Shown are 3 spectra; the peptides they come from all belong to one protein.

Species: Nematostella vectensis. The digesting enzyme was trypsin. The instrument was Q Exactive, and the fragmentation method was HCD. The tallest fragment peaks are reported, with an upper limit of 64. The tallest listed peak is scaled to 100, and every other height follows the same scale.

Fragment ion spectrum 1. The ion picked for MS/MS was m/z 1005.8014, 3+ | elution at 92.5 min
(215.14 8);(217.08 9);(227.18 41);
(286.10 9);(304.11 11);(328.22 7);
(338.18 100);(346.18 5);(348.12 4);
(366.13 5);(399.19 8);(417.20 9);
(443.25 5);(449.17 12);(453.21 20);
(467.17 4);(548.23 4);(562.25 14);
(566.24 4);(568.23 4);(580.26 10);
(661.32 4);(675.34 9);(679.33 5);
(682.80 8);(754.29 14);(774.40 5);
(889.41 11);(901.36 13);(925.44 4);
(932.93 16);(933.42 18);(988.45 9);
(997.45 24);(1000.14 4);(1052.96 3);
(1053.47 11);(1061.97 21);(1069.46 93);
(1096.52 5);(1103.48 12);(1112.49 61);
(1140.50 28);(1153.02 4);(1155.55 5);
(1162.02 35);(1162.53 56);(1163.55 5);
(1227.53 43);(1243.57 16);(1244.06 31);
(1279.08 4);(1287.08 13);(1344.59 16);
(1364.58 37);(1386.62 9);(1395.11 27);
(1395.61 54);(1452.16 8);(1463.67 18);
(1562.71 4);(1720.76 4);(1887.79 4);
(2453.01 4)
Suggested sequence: ILTDSYVTEESGTGVVHSAPAFGEDDYR (0.99)
Labelled peaks: 338.18 is y2 +YR; 453.21 is y3 +D; 568.23 is y4 +D; 754.29 is y6 +GE; 901.36 is y7 +F; 1069.46 is y9 +PA; 1140.50 is y10 +A; 1227.53 is y11 +S; 1364.58 is y12 +H; 682.80 is y12++; 1463.67 is y13 +V; 1562.71 is y14 +V; 889.41 is y17++ +GTG; 932.93 is y18++ +S; 997.45 is y19++ +E; 1061.97 is y20++ +E; 1112.49 is y21++ +T; 1162.02 is y22++ +V; 1243.57 is y23++ +Y; 1287.08 is y24++ +S; 1344.59 is y25++ +D; 1395.11 is y26++ +T; 227.18 is b2 +IL; 328.22 is b3 +T; 443.25 is b4 +D; 988.45 is y19-H2O++; 1052.96 is y20-H2O++; 1053.47 is y20-NH3++; 1103.48 is y21-H2O++; 1153.02 is y22-H2O++; 1386.62 is y26-NH3++; 675.34 is b6-H2O; 774.40 is b7-H2O; 215.14 is internal-LT; 217.08 is internal-TD; 286.10 is internal-TDS-H2O; 304.11 is internal-TDS; 348.12 is internal-DSY-H2O; 366.13 is internal-DSY; 417.20 is internal-LTDS; 449.17 is internal-FGED; 1162.53 is y22++ isotope; 1395.61 is y26++ isotope

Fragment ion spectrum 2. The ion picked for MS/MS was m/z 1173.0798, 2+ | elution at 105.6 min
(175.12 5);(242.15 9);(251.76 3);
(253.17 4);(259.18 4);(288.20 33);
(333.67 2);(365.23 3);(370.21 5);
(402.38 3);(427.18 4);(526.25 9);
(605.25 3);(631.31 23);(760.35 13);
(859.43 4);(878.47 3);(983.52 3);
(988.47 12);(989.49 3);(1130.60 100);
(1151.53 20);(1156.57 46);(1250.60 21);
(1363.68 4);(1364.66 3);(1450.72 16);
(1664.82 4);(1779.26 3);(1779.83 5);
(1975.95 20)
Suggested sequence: AGLQPVDDVSIVYEVEPSGSQR (0.99)
Labelled peaks: 175.12 is y1 +R; 631.31 is y6; 760.35 is y7 +E; 859.43 is y8 +V; 988.47 is y9 +E; 1151.53 is y10 +Y; 1250.60 is y11 +V; 1363.68 is y12 +I; 1450.72 is y13 +S; 1664.82 is y15 +DV; 1779.83 is y16 +D; 1975.95 is y18 +PV; 242.15 is b3 +AGL; 370.21 is b4 +Q; 427.18 is internal-PVDD; 526.25 is internal-PVDDV

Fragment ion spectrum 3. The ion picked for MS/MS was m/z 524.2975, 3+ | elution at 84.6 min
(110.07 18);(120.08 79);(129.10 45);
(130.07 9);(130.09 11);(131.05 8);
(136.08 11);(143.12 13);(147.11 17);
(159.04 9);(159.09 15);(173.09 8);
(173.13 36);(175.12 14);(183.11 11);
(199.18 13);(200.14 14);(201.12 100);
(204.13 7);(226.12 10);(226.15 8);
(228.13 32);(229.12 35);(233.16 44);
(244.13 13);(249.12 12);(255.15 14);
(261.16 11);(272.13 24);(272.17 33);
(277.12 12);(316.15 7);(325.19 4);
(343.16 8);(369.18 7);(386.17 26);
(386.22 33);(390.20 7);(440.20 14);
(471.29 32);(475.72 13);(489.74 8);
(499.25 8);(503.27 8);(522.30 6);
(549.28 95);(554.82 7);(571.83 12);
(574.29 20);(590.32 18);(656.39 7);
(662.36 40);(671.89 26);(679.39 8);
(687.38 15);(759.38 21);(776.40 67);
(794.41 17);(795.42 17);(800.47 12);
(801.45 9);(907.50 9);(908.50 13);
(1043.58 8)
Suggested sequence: VESIVDKLLANNQK (0.98)
Labelled peaks: 147.11 is y1 +K; 503.27 is y4 +NNQ; 574.29 is y5 +A; 687.38 is y6 +L; 800.47 is y7 +L; 1043.58 is y9 +DK; 522.30 is y9++; 571.83 is y10++ +V; 671.89 is y12++ +SI; 229.12 is b2 +VE; 316.15 is b3 +S; 386.22 is b7++; 129.10 is y1-H2O; 130.09 is y1-NH3; 201.12 is a2

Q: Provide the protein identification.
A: Isoleucine--tRNA ligase, cytoplasmic (NEMVEDRAFT_v1g168885, A7SCA3).

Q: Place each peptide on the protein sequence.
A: ILTDSYVTEESGTGVVHSAPAFGEDDYR (295-322), VESIVDKLLANNQK (407-420), AGLQPVDDVSIVYEVEPSGSQR (988-1009).

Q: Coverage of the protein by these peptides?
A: They account for 64 of the protein's 1163 residues (6%).